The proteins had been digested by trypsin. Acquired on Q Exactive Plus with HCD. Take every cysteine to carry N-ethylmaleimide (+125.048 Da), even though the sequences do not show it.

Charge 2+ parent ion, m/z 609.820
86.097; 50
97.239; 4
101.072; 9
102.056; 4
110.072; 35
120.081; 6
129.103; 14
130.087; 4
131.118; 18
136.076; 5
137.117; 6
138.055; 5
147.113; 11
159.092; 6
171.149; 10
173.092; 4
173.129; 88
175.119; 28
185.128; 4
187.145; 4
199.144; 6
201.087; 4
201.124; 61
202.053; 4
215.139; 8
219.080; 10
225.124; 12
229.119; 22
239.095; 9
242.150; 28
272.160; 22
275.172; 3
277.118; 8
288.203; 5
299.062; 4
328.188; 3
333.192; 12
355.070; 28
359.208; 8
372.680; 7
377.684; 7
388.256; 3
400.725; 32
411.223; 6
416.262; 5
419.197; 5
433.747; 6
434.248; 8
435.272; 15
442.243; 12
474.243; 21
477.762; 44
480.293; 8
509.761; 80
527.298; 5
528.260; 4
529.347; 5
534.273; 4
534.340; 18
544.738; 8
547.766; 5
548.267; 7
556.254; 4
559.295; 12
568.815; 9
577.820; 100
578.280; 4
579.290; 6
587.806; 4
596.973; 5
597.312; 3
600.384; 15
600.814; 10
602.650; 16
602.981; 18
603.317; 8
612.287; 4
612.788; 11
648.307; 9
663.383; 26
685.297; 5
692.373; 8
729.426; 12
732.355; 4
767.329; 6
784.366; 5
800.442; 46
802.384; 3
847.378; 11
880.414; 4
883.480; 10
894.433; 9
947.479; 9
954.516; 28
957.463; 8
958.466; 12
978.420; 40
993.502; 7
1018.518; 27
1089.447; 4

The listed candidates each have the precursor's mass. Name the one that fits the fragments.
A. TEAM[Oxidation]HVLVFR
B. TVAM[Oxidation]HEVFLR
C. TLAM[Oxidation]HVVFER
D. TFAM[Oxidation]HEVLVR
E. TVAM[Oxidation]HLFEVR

The answer is B. Matched b and y ions: 4 for A, 18 for B, 3 for C, 2 for D and 13 for E.

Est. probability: 99%
Matched peaks: 86.097 is imm. L/I, 102.056 is imm. E, 110.072 is imm. H, 120.081 is imm. F, 173.129 is a(2), 175.119 is y(1), 201.124 is b(2), 219.080 is int AM[Oxidation], 229.119 is int EV, 272.160 is b(3), 288.203 is y(2), 400.725 is y(6)^2+, 419.197 is b(4), 435.272 is y(3), 442.243 is y(7)-64^2+, 474.243 is y(7)^2+, 477.762 is y(8)-64^2+, 509.761 is y(8)^2+, 527.298 is y(9)-64^2+, 528.260 is a(5), 534.340 is y(4), 556.254 is b(5), 559.295 is y(9)^2+, 577.820 is precursor-64^2+, 600.814 is precursor-18^2+, 663.383 is y(5), 685.297 is b(6), 784.366 is b(7), 800.442 is y(6), 883.480 is y(7)-64, 947.479 is y(7), 954.516 is y(8)-64, 1018.518 is y(8)
Looks chimeric with: ELVRDESQHEALIQR/3 at m/z 608.32, with 416.262 is y(3), 529.347 is y(4), 600.384 is y(5), 729.426 is y(6), 957.463 is b(8)